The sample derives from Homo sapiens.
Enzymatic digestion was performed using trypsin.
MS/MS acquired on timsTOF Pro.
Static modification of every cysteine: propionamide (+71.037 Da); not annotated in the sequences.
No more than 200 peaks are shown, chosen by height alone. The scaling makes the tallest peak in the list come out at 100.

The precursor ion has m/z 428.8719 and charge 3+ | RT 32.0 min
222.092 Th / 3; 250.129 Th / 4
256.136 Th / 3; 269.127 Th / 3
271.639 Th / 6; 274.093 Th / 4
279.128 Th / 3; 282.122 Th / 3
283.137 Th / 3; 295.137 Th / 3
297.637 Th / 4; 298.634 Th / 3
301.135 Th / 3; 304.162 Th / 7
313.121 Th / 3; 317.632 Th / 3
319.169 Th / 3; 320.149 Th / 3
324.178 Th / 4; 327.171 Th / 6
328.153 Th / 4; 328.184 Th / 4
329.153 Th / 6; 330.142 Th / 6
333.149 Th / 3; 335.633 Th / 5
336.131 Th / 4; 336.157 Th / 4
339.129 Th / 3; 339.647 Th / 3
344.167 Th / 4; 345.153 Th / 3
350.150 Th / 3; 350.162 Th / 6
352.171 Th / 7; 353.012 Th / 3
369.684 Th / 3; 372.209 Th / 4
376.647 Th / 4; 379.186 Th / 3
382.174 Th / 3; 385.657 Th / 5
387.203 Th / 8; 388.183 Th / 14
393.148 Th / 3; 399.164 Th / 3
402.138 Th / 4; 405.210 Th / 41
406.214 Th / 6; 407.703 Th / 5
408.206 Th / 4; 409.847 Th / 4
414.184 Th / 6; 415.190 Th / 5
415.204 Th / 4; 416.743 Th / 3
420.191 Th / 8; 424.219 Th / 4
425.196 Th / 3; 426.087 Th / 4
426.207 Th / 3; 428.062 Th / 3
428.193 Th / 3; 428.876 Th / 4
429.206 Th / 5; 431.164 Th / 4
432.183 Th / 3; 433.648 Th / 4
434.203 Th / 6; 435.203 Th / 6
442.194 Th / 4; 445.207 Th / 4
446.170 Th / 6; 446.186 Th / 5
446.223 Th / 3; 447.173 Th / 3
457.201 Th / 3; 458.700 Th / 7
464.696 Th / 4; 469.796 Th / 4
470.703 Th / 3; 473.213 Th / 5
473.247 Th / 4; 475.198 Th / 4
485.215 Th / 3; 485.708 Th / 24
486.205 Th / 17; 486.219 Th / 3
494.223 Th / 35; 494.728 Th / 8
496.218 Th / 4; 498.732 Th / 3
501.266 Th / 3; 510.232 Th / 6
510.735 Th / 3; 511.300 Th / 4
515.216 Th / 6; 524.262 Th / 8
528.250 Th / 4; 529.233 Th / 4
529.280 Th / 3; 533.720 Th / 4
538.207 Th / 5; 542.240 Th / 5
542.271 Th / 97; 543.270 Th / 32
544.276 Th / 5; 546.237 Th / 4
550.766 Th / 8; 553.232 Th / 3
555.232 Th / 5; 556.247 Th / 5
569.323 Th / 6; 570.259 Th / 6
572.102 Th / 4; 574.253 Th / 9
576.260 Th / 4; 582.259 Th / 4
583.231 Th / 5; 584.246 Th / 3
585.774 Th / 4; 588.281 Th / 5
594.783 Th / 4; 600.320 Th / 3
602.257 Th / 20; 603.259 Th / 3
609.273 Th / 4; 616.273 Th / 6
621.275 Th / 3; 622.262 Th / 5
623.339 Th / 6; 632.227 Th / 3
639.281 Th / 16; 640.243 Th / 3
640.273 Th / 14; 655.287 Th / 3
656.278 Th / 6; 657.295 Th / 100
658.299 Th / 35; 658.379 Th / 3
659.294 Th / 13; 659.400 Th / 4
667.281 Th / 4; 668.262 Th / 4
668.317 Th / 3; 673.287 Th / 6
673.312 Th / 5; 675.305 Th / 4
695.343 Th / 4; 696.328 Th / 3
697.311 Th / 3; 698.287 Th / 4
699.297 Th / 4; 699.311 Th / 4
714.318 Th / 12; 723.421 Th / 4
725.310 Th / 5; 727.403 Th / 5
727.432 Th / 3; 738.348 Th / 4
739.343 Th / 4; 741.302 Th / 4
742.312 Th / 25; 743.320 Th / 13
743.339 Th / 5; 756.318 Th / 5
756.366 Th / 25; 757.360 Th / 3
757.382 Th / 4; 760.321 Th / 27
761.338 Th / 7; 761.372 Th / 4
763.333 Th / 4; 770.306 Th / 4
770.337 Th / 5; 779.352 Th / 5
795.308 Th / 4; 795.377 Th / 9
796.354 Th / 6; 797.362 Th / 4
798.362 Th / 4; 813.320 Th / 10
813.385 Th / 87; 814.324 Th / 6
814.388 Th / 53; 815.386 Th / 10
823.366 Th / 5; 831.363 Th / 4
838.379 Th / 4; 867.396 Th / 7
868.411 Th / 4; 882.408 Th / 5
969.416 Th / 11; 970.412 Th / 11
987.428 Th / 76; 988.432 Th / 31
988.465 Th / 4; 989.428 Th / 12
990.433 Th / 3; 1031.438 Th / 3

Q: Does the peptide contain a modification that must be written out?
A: No, nothing to report.

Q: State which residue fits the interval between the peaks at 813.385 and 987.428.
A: Between the peaks lies a gap of 174.043, matching cysteine (C) with propionamide, for which the residue mass is 174.046.

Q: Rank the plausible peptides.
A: PSLCGVDHTER
Confidence: 99%
Competing matches: n/a

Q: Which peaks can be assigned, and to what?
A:
  657.295 y5
  542.271 y4
  813.385 y7
  987.428 y8
  814.388 y7 isotope
  405.210 y3
  494.223 y8²⁺
  658.299 y5 isotope
  543.270 y4 isotope
  988.432 y8 isotope
  756.366 y6
  485.708 y8-NH3²⁺
  486.205 y8-NH3²⁺ isotope
  639.281 y5-H2O
  388.183 y3-NH3
  640.273 y5-NH3
  989.428 y8 2nd isotope
  969.416 y8-H2O
  970.412 y8-H2O isotope
  815.386 y7 2nd isotope
  795.377 y7-H2O
  550.766 y9²⁺
  387.203 y3-H2O
  494.728 y8²⁺ isotope
  524.262 y4-H2O
  304.162 y2
  406.214 y3 isotope
  329.153 y5²⁺
  796.354 y7-NH3
  271.639 y4²⁺
  446.170 internal CGVD
  429.206 parent³⁺ isotope
  544.276 y4 2nd isotope
  542.240 y9-NH3²⁺
  743.339 b7
  797.362 y7-NH3 isotope
  738.348 y6-H2O
  798.362 y7-NH3 2nd isotope
  428.876 parent³⁺
  585.774 y10-NH3²⁺
  369.684 y6-H2O²⁺
  990.433 y8 3rd isotope
  485.215 y8-H2O²⁺
  320.149 y5-H2O²⁺
  447.173 internal CGVD isotope